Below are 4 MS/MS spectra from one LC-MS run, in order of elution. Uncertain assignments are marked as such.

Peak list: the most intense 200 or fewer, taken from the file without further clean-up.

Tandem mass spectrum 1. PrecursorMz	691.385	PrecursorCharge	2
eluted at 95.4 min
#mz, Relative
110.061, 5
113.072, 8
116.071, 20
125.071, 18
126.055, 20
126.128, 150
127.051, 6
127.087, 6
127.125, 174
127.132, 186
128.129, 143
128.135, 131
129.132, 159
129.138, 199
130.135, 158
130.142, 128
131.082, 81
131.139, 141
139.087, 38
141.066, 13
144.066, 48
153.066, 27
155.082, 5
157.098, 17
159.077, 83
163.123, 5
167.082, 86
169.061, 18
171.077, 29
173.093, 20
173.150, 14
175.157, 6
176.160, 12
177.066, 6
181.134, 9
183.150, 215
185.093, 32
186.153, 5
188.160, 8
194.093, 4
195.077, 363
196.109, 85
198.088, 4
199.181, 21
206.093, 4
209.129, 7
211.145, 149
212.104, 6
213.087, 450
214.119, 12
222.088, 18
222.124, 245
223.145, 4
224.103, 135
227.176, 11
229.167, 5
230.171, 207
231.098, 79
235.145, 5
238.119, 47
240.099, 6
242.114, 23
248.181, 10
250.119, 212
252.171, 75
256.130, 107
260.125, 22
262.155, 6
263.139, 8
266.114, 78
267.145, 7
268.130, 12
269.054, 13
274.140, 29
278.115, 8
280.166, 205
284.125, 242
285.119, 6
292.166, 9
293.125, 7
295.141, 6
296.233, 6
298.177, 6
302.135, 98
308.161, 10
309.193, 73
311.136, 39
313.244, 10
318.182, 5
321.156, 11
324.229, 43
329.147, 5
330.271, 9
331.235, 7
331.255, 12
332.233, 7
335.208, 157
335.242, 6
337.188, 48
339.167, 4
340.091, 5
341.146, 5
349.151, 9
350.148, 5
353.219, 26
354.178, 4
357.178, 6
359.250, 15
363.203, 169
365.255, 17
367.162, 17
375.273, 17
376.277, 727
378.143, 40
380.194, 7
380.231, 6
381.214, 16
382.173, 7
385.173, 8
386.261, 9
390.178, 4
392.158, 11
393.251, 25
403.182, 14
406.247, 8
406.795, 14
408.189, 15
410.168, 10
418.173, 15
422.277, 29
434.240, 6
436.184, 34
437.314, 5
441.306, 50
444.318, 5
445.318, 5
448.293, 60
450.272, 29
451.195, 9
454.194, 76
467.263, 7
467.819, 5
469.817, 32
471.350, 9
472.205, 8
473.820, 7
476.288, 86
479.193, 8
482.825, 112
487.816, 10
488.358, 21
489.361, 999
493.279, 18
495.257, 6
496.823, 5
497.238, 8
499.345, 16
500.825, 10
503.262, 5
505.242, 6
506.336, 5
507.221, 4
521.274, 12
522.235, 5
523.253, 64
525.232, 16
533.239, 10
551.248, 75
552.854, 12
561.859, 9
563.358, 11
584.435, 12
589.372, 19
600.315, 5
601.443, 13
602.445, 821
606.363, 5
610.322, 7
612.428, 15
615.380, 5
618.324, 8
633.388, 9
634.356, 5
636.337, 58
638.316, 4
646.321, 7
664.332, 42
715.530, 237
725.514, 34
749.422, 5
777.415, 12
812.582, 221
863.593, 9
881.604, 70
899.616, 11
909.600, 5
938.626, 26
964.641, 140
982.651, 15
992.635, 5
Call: [+42.0106]-TSATS[+79.9663]PIILK[+229.1629]
Estimated probability: 98%
Alternatives: none
Intensity explained: 62%
Order not fixed by the main ion series: none
Annotation:
* 116.071 = a1+
* 126.128 = tag reporter
* 127.125 = tag reporter
* 127.132 = tag reporter
* 128.129 = tag reporter
* 128.135 = tag reporter
* 129.132 = tag reporter
* 129.138 = tag reporter
* 130.135 = tag reporter
* 130.142 = tag reporter
* 131.082 = int. SA-CO
* 131.139 = tag reporter
* 141.066 = int. SA-H2O
* 144.066 = b1+
* 155.082 = int. AT-H2O
* 159.077 = int. SA
* 173.093 = int. AT
* 183.150 = int. PI-CO
* 199.181 = int. II-CO
* 211.145 = int. PI
* 213.087 = b2-H2O+
* 227.176 = int. II
* 230.171 = intact tag
* 231.098 = b2+
* 242.114 = int. SAT-H2O
* 260.125 = int. SAT
* 269.054 = int. TS[+79.9663]
* 274.140 = a3+
* 284.125 = b3-H2O+
* 302.135 = b3+
* 324.229 = int. PII
* 340.091 = int. ATS[+79.9663]
* 359.250 = y1-NH3+
* 376.277 = y1+
* 378.143 = int. S[+79.9663]PI
* 385.173 = b4-H2O+
* 403.182 = b4+
* 406.795 = y5++
* 437.314 = int. PIIL
* 441.306 = y6-H3PO4++
* 471.350 = y2-H2O+
* 472.205 = b5-H3PO4+
* 479.193 = int. TS[+79.9663]PI
* 489.361 = y2+
* 584.435 = y3-H2O+
* 602.445 = y3+
* 715.530 = y4+
* 812.582 = y5+
* 881.604 = y6-H3PO4+
* 982.651 = y7-H3PO4+

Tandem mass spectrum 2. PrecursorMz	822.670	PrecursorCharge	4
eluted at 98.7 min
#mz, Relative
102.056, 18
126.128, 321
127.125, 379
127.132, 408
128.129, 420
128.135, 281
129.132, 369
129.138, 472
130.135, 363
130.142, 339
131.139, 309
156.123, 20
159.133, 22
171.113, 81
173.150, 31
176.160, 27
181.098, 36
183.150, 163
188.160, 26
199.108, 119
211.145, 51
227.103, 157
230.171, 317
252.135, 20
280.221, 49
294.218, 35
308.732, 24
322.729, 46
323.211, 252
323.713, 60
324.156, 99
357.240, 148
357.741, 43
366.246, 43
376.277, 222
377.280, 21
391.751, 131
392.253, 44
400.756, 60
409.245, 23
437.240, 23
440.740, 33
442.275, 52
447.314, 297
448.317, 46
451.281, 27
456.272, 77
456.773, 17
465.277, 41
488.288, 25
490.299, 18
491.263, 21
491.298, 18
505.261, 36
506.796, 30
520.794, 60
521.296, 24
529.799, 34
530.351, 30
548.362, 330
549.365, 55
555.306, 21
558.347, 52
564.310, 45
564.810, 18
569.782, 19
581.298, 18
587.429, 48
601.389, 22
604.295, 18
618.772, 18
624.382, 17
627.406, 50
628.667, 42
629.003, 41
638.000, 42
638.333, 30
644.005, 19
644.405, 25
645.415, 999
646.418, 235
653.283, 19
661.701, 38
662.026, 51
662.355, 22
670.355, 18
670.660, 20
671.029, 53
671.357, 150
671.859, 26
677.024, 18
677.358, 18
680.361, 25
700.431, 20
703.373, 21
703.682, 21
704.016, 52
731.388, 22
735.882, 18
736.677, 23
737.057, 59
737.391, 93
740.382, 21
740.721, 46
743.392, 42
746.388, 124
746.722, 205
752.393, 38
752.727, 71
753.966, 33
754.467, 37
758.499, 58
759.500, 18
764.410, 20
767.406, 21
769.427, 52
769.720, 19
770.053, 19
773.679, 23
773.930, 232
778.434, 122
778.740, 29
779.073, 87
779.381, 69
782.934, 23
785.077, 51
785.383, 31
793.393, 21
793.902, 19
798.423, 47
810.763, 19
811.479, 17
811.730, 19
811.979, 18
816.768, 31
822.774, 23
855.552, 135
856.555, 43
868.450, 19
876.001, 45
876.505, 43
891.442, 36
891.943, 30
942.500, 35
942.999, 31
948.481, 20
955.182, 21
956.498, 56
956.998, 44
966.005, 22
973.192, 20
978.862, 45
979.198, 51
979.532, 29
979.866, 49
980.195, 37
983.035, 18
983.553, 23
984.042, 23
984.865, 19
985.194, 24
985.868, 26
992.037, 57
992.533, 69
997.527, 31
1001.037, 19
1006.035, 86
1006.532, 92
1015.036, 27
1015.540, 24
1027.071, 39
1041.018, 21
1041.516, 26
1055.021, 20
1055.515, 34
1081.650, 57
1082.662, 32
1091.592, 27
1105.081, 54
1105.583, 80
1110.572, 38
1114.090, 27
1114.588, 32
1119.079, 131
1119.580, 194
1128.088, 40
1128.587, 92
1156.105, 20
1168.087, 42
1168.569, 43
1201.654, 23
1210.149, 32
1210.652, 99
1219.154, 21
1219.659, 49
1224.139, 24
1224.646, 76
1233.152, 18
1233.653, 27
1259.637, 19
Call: [+229.1629]-K[+229.1629]GSS[+79.9663]EES[+79.9663]VDEDRGLVPEPLPTAK[+229.1629]
Estimated probability: 50%
Alternatives: [+229.1629]-K[+229.1629]GS[+79.9663]SEES[+79.9663]VDEDRGLVPEPLPTAK[+229.1629] 45%
Annotation for the leading candidate:
* 102.056 = imm. E
* 126.128 = tag reporter
* 127.125 = tag reporter
* 127.132 = tag reporter
* 128.129 = tag reporter
* 128.135 = tag reporter
* 129.132 = tag reporter
* 129.138 = tag reporter
* 130.135 = tag reporter
* 130.142 = tag reporter
* 131.139 = tag reporter
* 230.171 = intact tag
* 294.218 = b1++
* 322.729 = b2++
* 323.211 = y4++
* 323.713 = y4++ M+1
* 324.156 = int. PEP
* 357.240 = b3-H2O++
* 357.741 = b3-H2O++ M+1
* 366.246 = b3++
* 376.277 = y1+
* 377.280 = y1+ M+1
* 400.756 = b4-H3PO4++
* 409.245 = int. PLPT
* 437.240 = int. PEPL
* 440.740 = b4-H2O++
* 447.314 = y2+
* 448.317 = y2+ M+1
* 465.277 = b5-H3PO4++
* 505.261 = b5-H2O++
* 529.799 = b6-H3PO4++
* 530.351 = y3-H2O+
* 548.362 = y3+
* 549.365 = y3+ M+1
* 569.782 = b6-H2O++
* 587.429 = b1+
* 627.406 = y4-H2O+
* 645.415 = y4+
* 646.418 = y4+ M+1
* 653.283 = b7-H2O++
* 753.966 = y12++
* 754.467 = y12++ M+1
* 758.499 = y5+
* 759.500 = y5+ M+1
* 811.479 = y13++
* 811.979 = y13++ M+1
* 855.552 = y6+
* 856.555 = y6+ M+1
* 876.001 = y14++
* 876.505 = y14++ M+1
* 1055.021 = b15-H3PO4++
* 1055.515 = b15-H3PO4++ M+1
* 1081.650 = y8+
* 1082.662 = y8+ M+1

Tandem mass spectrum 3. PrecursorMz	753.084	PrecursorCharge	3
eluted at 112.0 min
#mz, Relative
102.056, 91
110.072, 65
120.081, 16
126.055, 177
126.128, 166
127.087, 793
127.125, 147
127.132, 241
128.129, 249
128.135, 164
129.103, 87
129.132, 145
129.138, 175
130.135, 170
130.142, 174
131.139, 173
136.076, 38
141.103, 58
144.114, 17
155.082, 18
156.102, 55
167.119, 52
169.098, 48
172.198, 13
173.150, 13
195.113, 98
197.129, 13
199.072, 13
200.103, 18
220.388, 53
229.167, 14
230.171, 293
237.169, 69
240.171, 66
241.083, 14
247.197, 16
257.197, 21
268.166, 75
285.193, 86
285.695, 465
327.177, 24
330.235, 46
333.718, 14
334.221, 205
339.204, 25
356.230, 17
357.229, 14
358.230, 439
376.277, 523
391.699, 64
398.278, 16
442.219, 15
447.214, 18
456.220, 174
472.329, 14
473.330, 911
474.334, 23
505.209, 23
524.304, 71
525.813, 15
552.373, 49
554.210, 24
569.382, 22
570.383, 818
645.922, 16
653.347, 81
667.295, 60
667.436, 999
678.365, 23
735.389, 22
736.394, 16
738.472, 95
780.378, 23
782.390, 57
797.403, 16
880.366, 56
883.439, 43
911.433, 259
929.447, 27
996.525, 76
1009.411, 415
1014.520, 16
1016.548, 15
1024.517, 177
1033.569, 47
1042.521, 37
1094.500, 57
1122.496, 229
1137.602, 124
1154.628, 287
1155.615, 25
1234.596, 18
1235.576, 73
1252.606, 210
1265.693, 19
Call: [+229.1629]-K[+229.1629]GAGTSFGTS[+79.9663]SAPPPK[+229.1629]
Estimated probability: 30%
Alternatives: [+229.1629]-K[+229.1629]GAGTSFGTSS[+79.9663]APPPK[+229.1629] 25%; [+229.1629]-K[+229.1629]GAGTSFGT[+79.9663]SSAPPPK[+229.1629] 15%; [+229.1629]-K[+229.1629]GAGTS[+79.9663]FGTSSAPPPK[+229.1629] 10%
Annotation for the leading candidate:
* 120.081 = imm. F
* 126.128 = tag reporter
* 127.125 = tag reporter
* 127.132 = tag reporter
* 128.129 = tag reporter
* 128.135 = tag reporter
* 129.132 = tag reporter
* 129.138 = tag reporter
* 130.135 = tag reporter
* 130.142 = tag reporter
* 131.139 = tag reporter
* 141.103 = int. AP-CO
* 167.119 = int. PP-CO
* 169.098 = int. AP
* 195.113 = int. PP
* 230.171 = intact tag
* 237.169 = y2++
* 285.695 = y3++
* 334.221 = y4++
* 376.277 = y1+
* 473.330 = y2+
* 474.334 = y2+ M+1
* 552.373 = y3-H2O+
* 570.383 = y3+
* 667.436 = y4+
* 738.472 = y5+

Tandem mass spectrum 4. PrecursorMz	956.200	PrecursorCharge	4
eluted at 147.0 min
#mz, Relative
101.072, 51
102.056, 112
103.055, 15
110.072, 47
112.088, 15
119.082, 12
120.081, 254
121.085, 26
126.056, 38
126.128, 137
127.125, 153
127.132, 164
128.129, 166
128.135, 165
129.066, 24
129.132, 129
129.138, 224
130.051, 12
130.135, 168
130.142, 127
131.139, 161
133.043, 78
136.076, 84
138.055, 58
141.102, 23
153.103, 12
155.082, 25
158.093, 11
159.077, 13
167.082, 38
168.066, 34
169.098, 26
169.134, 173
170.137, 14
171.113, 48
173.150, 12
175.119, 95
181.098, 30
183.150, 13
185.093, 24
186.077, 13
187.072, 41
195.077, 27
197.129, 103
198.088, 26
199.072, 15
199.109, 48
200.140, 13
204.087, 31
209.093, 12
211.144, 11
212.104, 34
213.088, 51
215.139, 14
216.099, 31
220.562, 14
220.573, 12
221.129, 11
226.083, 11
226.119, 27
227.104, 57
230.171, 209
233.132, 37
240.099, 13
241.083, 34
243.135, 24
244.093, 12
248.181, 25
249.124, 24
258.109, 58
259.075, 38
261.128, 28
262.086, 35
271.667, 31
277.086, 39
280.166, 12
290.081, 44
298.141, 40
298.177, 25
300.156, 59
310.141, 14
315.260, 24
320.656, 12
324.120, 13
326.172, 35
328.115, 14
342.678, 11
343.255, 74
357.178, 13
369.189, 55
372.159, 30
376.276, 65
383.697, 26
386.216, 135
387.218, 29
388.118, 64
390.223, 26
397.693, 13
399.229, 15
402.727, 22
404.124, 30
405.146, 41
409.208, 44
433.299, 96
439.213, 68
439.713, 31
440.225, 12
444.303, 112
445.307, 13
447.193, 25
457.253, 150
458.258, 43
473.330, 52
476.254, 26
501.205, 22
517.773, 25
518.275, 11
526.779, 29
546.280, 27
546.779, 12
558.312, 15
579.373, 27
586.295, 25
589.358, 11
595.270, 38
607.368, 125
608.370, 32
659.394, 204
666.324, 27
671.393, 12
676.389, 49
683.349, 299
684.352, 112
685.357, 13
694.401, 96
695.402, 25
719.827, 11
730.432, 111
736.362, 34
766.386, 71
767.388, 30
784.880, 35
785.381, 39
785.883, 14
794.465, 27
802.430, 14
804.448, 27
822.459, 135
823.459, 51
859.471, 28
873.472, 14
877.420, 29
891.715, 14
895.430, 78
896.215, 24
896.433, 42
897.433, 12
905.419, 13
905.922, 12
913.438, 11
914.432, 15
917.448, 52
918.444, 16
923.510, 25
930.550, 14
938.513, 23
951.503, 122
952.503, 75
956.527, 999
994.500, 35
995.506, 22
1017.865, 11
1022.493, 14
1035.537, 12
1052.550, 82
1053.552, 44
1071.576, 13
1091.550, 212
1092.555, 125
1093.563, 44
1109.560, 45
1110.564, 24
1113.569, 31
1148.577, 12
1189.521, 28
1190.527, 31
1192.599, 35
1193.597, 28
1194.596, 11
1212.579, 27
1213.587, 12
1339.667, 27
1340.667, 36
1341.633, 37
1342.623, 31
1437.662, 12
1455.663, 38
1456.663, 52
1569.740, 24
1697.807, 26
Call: [+229.1629]-LTYSQETC[+57.0215]ENLQEM[+15.9949]LGELFTPVET[+79.9663]PEAPNR
Estimated probability: 99%
Alternatives: none
Intensity explained: 68%
Order not fixed by the main ion series: L11-T20, P21-T24, P28-N29
Annotation:
* 101.072 = imm. Q
* 102.056 = imm. E
* 112.088 = imm. R-NH3
* 120.081 = imm. F
* 121.085 = imm. F M+1
* 126.128 = tag reporter
* 127.125 = tag reporter
* 127.132 = tag reporter
* 128.129 = tag reporter
* 128.135 = tag reporter
* 129.132 = tag reporter
* 129.138 = tag reporter
* 130.135 = tag reporter
* 130.142 = tag reporter
* 131.139 = tag reporter
* 133.043 = imm. C(cam)
* 136.076 = imm. Y
* 141.102 = int. AP-CO
* 158.093 = y1-NH3+
* 159.077 = int. GE-CO
* 169.098 = int. AP
* 169.134 = int. PV-CO
* 170.137 = int. PV-CO M+1
* 171.113 = int. LG
* 175.119 = y1+
* 181.098 = int. TP-H2O
* 187.072 = int. GE
* 197.129 = int. PV
* 198.088 = int. SQ-H2O
* 199.109 = int. TP
* 209.093 = int. PE-H2O
* 212.104 = int. PN
* 215.139 = int. EL-CO
* 216.099 = int. SQ
* 221.129 = int. FT-CO
* 226.083 = int. EN-H2O
* 227.104 = int. PE
* 230.171 = intact tag
* 233.132 = int. M[+15.9949]L-CO
* 240.099 = int. QE-H2O
* 243.135 = int. EL
* 244.093 = int. EN
* 249.124 = int. FT
* 258.109 = int. QE
* 259.075 = int. EM[+15.9949]-H2O
* 261.128 = int. M[+15.9949]L
* 262.086 = int. TC[+57.0215]
* 277.086 = int. EM[+15.9949]
* 280.166 = int. TPV-H2O
* 290.081 = int. C[+57.0215]E
* 298.141 = int. PEA
* 298.177 = int. TPV
* 300.156 = int. LGE
* 315.260 = a1+
* 326.172 = int. PVE
* 343.255 = b1+
* 357.178 = int. ENL
* 369.189 = y3-NH3+
* 383.697 = y7-H3PO4++
* 386.216 = y3+
* 387.218 = y3+ M+1
* 404.124 = int. C[+57.0215]EN
* 405.146 = int. QEM[+15.9949]
* 440.225 = y4-NH3+
* 444.303 = b2+
* 445.307 = b2+ M+1
* 447.193 = int. EM[+15.9949]LG
* 457.253 = y4+
* 458.258 = y4+ M+1
* 546.280 = y10-H3PO4++
* 546.779 = y10-H3PO4++ M+1
* 579.373 = a3+
* 586.295 = y5+
* 589.358 = b3-H2O+
* 595.270 = y10++
* 607.368 = b3+
* 608.370 = b3+ M+1
* 666.324 = y6-NH3+
* 676.389 = b4-H2O+
* 683.349 = y6+
* 684.352 = y6+ M+1
* 685.357 = y6+ M+2
* 694.401 = b4+
* 695.402 = b4+ M+1
* 766.386 = y7-H3PO4+
* 767.388 = y7-H3PO4+ M+1
* 794.465 = a5+
* 804.448 = b5-H2O+
* 822.459 = b5+
* 823.459 = b5+ M+1
* 895.430 = y8-H3PO4+
* 896.433 = y8-H3PO4+ M+1
* 897.433 = y8-H3PO4+ M+2
* 923.510 = a6+
* 951.503 = b6+
* 952.503 = b6+ M+1
* 994.500 = y9-H3PO4+
* 995.506 = y9-H3PO4+ M+1
* 1052.550 = b7+
* 1053.552 = b7+ M+1
* 1091.550 = y10-H3PO4+
* 1092.555 = y10-H3PO4+ M+1
* 1093.563 = y10-H3PO4+ M+2
* 1189.521 = y10+
* 1190.527 = y10+ M+1
* 1192.599 = y11-H3PO4+
* 1193.597 = y11-H3PO4+ M+1
* 1194.596 = y11-H3PO4+ M+2
* 1212.579 = b8+
* 1213.587 = b8+ M+1
* 1339.667 = y12-H3PO4+
* 1340.667 = y12-H3PO4+ M+1
* 1341.633 = b9+
* 1455.663 = b10+
* 1456.663 = b10+ M+1

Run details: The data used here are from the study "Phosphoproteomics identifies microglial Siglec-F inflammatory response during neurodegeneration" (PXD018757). The biological material was derived from Mus musculus. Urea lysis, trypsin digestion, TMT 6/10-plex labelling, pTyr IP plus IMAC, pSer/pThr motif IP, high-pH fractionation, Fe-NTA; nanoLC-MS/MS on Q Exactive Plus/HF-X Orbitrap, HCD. Recorded for this sample: method: TMT labelled, phosphopeptide enrichment, LC-MS/MS. Proteins were cut into peptides with trypsin. The fragmentation method was HCD.